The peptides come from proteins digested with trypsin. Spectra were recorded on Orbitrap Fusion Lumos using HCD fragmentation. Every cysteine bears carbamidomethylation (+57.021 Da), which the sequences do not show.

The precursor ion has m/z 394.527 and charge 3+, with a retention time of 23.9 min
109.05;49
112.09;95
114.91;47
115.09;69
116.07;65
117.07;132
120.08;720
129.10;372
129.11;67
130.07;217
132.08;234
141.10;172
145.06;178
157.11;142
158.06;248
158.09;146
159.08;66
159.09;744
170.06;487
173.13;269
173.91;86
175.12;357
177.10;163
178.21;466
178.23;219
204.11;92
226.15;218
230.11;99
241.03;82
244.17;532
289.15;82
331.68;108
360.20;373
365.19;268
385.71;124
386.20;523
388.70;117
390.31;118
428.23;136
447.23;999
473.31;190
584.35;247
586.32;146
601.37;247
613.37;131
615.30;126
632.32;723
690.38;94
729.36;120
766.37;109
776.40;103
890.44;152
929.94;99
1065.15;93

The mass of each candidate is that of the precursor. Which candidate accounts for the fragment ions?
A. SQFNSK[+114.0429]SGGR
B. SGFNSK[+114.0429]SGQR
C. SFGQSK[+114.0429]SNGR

SGFNSK[+114.0429]SGQR, listed as B.

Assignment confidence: firm
Marked peaks:
175.12 y1
360.20 y3
447.23 y4
776.40 y6
388.70 y6(2+)
890.44 y7
145.06 b2
157.11 y1-H2O
158.09 y1-NH3
117.07 a2
112.09 immonium R-NH3
120.08 immonium F